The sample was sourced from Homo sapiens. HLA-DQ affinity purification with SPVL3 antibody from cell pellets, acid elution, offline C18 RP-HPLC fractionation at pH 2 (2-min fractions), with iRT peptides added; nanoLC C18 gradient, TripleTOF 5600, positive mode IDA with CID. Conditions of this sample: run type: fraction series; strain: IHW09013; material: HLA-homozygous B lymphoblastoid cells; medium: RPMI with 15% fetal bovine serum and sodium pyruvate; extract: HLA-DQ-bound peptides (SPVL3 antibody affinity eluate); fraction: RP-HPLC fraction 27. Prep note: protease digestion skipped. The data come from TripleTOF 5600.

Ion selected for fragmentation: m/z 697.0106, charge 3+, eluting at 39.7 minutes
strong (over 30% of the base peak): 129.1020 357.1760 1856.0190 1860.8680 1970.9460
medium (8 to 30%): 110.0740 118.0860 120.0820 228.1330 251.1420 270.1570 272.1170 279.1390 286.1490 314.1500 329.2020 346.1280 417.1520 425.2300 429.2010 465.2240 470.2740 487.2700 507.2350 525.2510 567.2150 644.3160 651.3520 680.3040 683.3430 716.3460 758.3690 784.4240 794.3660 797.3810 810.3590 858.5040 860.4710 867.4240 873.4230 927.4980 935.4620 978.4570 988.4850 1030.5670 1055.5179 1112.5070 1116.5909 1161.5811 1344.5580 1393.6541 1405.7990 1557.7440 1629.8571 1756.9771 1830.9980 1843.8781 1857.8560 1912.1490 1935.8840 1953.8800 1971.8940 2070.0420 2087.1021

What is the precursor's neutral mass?
2088.010 Da, where the mass equals 3 times (m/z − 1.00728).

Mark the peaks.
{"y1 +V": 118.0860, "y7": 797.3810, "y12": 1344.5580, "y14++ +FK": 810.3590, "y17++ +NEI": 988.4850, "b2 +IN": 228.1330, "b3 +E": 357.1760, "b4 +I": 470.2740, "b7 +FKD": 860.4710, "b8++ +L": 487.2700, "b9 +G": 1030.5670, "b10 +M": 1161.5811, "b17": 1971.8940, "y3-H2O": 272.1170, "y16-H2O": 1843.8781, "b17-H2O": 1953.8800, "imm(H)": 110.0740, "imm(F)": 120.0820}

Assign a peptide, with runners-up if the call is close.
INEIFKDLGMMIHEQGDV [confident, 99%]

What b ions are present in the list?
b2, b3, b4, b7, b8, b9, b10 and b17.

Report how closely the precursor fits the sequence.
Using the theoretical m/z of 697.0079, one obtains an error of +3.8 ppm.

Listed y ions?
y1, y7, y12, y14 and y17.